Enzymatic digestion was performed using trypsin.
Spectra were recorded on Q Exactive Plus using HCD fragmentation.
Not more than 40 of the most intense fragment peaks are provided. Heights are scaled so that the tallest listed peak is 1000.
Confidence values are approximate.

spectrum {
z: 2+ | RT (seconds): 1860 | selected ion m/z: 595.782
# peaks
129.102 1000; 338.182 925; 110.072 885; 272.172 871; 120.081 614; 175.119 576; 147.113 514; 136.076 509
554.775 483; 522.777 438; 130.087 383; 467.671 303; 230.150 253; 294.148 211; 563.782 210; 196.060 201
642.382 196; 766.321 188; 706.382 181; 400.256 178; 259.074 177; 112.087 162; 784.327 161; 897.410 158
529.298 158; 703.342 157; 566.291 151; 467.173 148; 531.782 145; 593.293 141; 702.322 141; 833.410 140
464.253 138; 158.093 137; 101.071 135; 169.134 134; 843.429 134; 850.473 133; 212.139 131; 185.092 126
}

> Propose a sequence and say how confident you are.
EM(+15.99)AHLEGLM(+15.99)K
Confidence: 99%

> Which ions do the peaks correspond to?
129.102 y1-H2O | 110.072 H immonium | 147.113 y1 | 130.087 y1-NH3 | 230.150 y2-CH4SO | 294.148 y2 | 563.782 p-CH4SO^2 | 642.382 y6-CH4SO | 766.321 b7-H2O | 706.382 y6 | 400.256 y4-CH4SO | 259.074 b2-H2O | 784.327 b7 | 897.410 b8 | 529.298 y5-CH4SO | 467.173 b4-H2O | 593.293 y5 | 833.410 b8-CH4SO | 464.253 y4 | 843.429 y7 | 850.473 y8-CH4SO

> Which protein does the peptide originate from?
Neogenin (NEO1, Q92859), residues 1444 to 1453.

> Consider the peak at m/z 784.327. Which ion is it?
At m/z 784.327 the ion is b7, which denotes the first 7 residues (EMAHLEG), charge 1+.

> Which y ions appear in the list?
y1, y2, y4, y5, y6 and y7.